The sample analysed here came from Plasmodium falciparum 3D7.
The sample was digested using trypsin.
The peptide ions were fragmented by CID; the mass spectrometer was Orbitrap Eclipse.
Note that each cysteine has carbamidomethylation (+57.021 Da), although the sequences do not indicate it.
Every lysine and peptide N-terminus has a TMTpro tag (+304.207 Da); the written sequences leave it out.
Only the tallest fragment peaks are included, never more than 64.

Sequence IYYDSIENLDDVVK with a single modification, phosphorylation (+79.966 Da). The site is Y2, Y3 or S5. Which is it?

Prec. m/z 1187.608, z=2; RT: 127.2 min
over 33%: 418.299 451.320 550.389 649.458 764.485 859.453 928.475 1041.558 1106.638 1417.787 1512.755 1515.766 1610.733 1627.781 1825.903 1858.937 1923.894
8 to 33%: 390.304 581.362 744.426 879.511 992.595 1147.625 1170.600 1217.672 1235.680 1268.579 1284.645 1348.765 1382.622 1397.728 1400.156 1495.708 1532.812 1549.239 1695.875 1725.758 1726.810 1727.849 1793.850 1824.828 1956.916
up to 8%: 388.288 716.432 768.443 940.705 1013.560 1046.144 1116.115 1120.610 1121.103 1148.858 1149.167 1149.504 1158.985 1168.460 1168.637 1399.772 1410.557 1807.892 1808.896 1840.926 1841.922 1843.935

Site = S5; peptide = IYYDS(ph)IENLDDVVK. Looking at b(3) at 744.426, b(4) at 859.453 and y(10) at 1515.766, the match is with S5, not with Y3. The ions b(2) at 581.362, b(4) at 859.453 and y(10) at 1515.766 fit S5 and not Y2.

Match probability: 99%
Peak annotations:
* 859.453 = b(4)
* 451.320 = y(1)
* 764.485 = y(4)
* 649.458 = y(3)
* 1417.787 = y(10)-H3PO4
* 1106.638 = y(7)
* 1858.937 = y(13)-H3PO4
* 1512.755 = b(10)-H3PO4
* 418.299 = b(1)
* 1515.766 = y(10)
* 1041.558 = b(6)-H3PO4
* 1923.894 = b(13)
* 1627.781 = b(11)-H3PO4
* 928.475 = b(5)-H3PO4
* 1610.733 = b(10)
* 550.389 = y(2)
* 1725.758 = b(11)
* 879.511 = y(5)
* 581.362 = b(2)
* 1235.680 = y(8)
* 1348.765 = y(9)
* 1532.812 = y(11)-H3PO4
* 744.426 = b(3)
* 1170.600 = b(7)-H3PO4
* 1268.579 = b(7)
* 1495.708 = b(9)
* 1956.916 = y(13)
* 1695.875 = y(12)-H3PO4
* 992.595 = y(6)
* 1824.828 = b(12)
* 1397.728 = b(9)-H3PO4
* 1284.645 = b(8)-H3PO4
* 1217.672 = y(8)-H2O
* 390.304 = a(1)
* 1382.622 = b(8)
* 1793.850 = y(12)
* 716.432 = a(3)